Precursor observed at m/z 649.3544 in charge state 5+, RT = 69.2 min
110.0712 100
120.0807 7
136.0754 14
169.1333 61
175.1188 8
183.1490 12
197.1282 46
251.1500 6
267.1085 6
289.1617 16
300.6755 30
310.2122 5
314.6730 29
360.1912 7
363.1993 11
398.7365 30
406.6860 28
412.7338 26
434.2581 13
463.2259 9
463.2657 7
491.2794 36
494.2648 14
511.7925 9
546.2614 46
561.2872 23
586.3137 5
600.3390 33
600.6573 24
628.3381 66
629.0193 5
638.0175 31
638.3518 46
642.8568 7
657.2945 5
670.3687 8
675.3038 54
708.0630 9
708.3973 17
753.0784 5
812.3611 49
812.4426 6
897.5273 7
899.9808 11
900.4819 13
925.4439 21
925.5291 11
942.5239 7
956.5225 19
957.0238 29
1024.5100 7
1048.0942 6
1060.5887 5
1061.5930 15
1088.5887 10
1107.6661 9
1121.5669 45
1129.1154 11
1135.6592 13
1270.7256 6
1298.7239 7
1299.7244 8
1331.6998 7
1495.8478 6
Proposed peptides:
- (+304.21)-EGHPVYPQLRPGYIPIPVLHEGAENR - near certain, 99%
Elemental formula: C142[13C]7H229N39[15N]2O40; Monoisotopic mass: 3241.7321 Da; Precursor error: +1.1 ppm; Intensity explained: 80%; Cleavages seen: 18 of 25; From protein: BAG family molecular chaperone regulator 3 (BAG3, O95817); Taxon: Homo sapiens; Order taken from the database: P7-Y13, G22-A23
Marked peaks: 110.0712 is immonium H, 628.3381 is b3, 169.1333 is internal PV-CO, 675.3038 is y6, 812.3611 is y7, 546.2614 is y5, 197.1282 is internal PV, 638.3518 is b14+++ M+1, 1121.5669 is y10, 491.2794 is b2, 600.3390 is a3, 638.0175 is b14+++, 314.6730 is b3++, 957.0238 is b14++ M+1, 406.6860 is y7++, 412.7338 is b5++, 561.2872 is y10++, 925.4439 is y8, 956.5225 is b14++, 708.3973 is b16+++ M+1, 289.1617 is y2, 1061.5930 is b16++, 494.2648 is b6++, 136.0754 is immonium Y, 900.4819 is b13++ M+1, 434.2581 is b1, 363.1993 is b4++, 899.9808 is b13++, 463.2259 is y8++, 708.0630 is b16+++, 175.1188 is y1, 670.3687 is b15+++, 360.1912 is internal PVY, 1024.5100 is y9, 1331.6998 is y12, 942.5239 is b23+++, 251.1500 is internal LH, 267.1085 is internal HE, 657.2945 is y6-H2O, 310.2122 is internal IPV

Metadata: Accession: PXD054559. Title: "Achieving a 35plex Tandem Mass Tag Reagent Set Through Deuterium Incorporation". The sample was obtained from Homo sapiens. Sample conditions: material: cells. The protease used was trypsin. Fragmentation by HCD.